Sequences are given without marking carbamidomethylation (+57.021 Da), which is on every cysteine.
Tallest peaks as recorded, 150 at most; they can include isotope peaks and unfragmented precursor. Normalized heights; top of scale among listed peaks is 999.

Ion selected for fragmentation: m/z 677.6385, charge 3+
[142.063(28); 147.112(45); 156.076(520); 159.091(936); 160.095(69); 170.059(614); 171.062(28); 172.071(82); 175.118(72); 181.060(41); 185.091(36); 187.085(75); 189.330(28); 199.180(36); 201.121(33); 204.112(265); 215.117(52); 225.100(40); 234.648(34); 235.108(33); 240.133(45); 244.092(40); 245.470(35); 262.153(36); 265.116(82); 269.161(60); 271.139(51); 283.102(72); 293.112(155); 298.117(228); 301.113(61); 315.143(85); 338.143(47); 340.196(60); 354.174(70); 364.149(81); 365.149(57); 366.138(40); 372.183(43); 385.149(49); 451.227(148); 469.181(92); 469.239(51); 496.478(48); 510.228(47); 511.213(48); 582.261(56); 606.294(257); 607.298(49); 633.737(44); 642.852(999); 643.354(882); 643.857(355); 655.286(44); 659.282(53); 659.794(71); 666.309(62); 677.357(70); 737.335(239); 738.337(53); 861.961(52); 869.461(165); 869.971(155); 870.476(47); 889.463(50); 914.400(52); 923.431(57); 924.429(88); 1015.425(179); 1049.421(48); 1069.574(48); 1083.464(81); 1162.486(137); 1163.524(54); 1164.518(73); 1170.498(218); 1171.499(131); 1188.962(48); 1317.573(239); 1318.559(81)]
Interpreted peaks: 156.076 is y1 +H | 269.161 is y2 +L | 340.196 is y3 +A | 469.239 is y4 +E | 606.294 is y5 +H | 737.335 is y6 +M | 923.431 is y8 +SV | 1083.464 is y9 +C | 1170.498 is y10 +S | 1317.573 is y11 +F | 659.282 is y11++ | 315.143 is b2 +WQ | 451.227 is y4-H2O | 298.117 is b2-NH3 | 271.139 is internal GNV | 338.143 is internal HEA | 469.181 is internal MHEA | 159.091 is imm. W | 160.095 is imm. W isotope | 607.298 is y5 isotope | 738.337 is y6 isotope | 924.429 is y8 isotope | 1171.499 is y10 isotope
First choice: WQQGNVFSCSVMHEALH via the M+1 peak
Confidence: fairly high
Modifications: only the fixed ones; Molecular formula: C88H128N26O26S2; Calculated mass: 2028.8935 Da; Explained intensity: 38%; Bonds covered: 11 of 16; Residues whose order the peaks leave open: W1-Q2, Q3-V6, S10-V11

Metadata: The sample was sourced from Homo sapiens. Sample conditions: material: urine; method: MStern blot, Q Exactive, 75 min gradient, DDA. Fragmentation = HCD.